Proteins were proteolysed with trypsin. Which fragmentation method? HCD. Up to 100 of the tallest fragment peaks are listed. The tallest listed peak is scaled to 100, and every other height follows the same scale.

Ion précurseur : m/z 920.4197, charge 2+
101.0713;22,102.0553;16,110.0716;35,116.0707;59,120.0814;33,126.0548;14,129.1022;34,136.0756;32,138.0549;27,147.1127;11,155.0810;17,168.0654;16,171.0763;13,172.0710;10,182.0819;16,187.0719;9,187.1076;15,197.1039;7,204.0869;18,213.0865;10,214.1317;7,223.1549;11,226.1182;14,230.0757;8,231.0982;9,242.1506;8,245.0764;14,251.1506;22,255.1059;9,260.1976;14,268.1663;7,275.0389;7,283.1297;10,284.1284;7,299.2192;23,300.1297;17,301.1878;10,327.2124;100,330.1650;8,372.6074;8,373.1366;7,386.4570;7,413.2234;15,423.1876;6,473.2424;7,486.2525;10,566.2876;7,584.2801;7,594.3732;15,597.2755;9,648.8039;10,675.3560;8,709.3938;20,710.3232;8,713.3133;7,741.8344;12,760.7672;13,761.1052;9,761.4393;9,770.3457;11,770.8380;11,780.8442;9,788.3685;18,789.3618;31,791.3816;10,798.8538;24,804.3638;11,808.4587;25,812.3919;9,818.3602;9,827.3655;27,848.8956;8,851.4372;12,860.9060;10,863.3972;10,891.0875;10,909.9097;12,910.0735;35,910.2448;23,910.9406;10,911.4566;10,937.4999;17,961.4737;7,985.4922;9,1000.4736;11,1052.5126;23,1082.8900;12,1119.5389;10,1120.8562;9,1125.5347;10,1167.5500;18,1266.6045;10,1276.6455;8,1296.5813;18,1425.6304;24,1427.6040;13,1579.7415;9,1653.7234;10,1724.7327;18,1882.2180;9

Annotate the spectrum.
116.0707  y1 +P
187.1076  y2 +A
214.1317  b2 +RG
327.2124  b3 +I
594.3732  b6 +PGL
709.3938  b7 +D
808.4587  b8 +V
937.4999  b9 +E
1052.5126  b10 +D
1167.5500  b11 +D
584.2801  b11(2+)
1296.5813  b12 +E
648.8039  b12(2+)
1425.6304  b13 +E
713.3133  b13(2+)
741.8344  b14(2+) +G
770.3457  b15(2+) +G
798.8538  b16(2+) +G
1653.7234  b17 +G
827.3655  b17(2+)
1724.7327  b18 +A
226.1182  y3-H2O
197.1039  b2-NH3
818.3602  b17-H2O(2+)
299.2192  a3
172.0710  internal-GGG
268.1663  internal-GIP
102.0553  imm. E

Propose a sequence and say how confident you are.
RGIPGLDVEDDEEGGGGAP
Confidence in the match: firm, 99%
Lower-ranked matches: none in contention

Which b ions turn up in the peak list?
b2, b3, b6, b7, b8, b9, b10, b11, b12, b13, b14, b15, b16, b17 and b18.

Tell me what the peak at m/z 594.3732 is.
The identity of the m/z 594.3732 peak is b6: the first 6 residues (RGIPGL), charge 1+.